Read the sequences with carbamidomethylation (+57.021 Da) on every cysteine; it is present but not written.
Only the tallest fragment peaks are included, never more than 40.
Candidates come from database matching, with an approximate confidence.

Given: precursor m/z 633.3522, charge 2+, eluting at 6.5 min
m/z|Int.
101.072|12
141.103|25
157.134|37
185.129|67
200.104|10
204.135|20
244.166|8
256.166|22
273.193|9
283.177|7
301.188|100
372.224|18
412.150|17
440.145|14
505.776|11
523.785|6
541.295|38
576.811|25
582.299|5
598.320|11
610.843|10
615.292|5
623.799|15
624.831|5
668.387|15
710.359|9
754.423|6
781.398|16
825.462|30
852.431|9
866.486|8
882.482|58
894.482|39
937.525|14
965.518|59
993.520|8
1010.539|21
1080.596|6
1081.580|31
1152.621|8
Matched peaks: none made
Likeliest peptide: unknown
Neutral mass: 1264.690 Da

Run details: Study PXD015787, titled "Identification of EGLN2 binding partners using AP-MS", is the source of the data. The material is from Homo sapiens. Sample conditions: material: cell lysate GST pull-down; extract: GST affinity purification, tryptic peptides. Digestion protease: trypsin. The mass spectrometer used was Q Exactive, with HCD as the fragmentation method.